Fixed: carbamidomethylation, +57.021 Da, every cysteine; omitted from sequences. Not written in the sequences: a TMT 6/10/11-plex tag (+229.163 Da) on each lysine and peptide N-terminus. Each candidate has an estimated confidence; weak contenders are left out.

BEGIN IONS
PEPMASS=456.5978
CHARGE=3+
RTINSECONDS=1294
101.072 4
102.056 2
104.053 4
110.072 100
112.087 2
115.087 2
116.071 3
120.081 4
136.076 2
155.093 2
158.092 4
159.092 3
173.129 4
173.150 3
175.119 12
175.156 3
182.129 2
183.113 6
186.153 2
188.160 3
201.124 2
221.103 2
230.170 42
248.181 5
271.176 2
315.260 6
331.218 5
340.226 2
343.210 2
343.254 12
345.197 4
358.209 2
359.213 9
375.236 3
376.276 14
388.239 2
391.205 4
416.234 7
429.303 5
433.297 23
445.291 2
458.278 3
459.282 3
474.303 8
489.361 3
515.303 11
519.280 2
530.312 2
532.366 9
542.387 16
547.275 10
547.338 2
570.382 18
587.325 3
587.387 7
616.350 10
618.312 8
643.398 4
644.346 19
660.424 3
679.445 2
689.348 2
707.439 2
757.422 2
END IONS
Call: EVGEHLVSIR
Conf.: very strong
Also possible: nothing close
Mods: only the fixed ones
Cleavages seen: 8 of 9
Protein match: Filamin-B isoform X1 (flnba, A0AC58GU10)
Observed mass: 1366.772 Da
Order not shown by the fragments: S8-I9
Assigned peaks: [(110.07, "H immonium"), (230.17, "intact tag"), (644.35, "b4"), (175.12, "y1"), (515.30, "b3"), (616.35, "a4"), (359.21, "b1"), (474.30, "y4"), (587.39, "y5"), (331.22, "a1"), (158.09, "y1-NH3"), (391.21, "b5++"), (375.24, "y3"), (458.28, "b2"), (102.06, "E immonium"), (112.09, "R-NH3 immonium"), (358.21, "y3-NH3"), (271.18, "y2-NH3")]

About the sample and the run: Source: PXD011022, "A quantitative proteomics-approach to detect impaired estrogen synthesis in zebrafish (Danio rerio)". Species: Danio rerio. Tissue homogenized in urea/thiourea/CHAPS/TEAB; TCEP reduction, iodoacetamide alkylation, overnight trypsin digestion; TMT-6plex labelling and pooling; nanoLC gradient 5–95% acetonitrile, data-dependent acquisition on Q Exactive. The sample: material: testis; time: 21 days exposure. The proteins underwent trypsin digestion. Recorded on Q Exactive.